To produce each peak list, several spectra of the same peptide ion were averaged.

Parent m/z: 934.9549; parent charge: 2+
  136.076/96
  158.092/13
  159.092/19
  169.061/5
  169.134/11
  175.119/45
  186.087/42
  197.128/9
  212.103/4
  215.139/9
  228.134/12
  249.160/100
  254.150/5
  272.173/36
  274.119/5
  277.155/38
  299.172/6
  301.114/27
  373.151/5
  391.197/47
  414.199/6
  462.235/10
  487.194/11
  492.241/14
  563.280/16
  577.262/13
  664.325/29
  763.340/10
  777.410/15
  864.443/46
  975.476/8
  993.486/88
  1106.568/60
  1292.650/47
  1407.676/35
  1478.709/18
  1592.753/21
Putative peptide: YINADWIESLTATSER
Reliability: 0.99
Explained intensity: 93% | Cleavages seen: 13 of 15 | Protein's organism: Escherichia coli
Identified fragments: y1 (175.119) | y4 (492.241) | y5 (563.280) | y6 (664.325) | y7 (777.410) | y8 (864.443) | y9 (993.486) | y10 (1106.568) | y11 (1292.650) | y12 (1407.676) | y14 (1592.753) | b2 (277.155) | b3 (391.197) | b4 (462.235) | b5 (577.262) | b6 (763.340) | b13 (1478.709) | y1-NH3 (158.092) | y9-H2O (975.476) | a2 (249.160) | int NA (186.087) | int LT-H2O (197.128) | int LT (215.139) | int IN (228.134) | int INA (299.172) | int NAD (301.114) | int ADW (373.151) | int INAD (414.199) | int NADW (487.194) | immonium Y (136.076) | immonium W (159.092)

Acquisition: Derived from Escherichia coli. Dissociation method: HCD.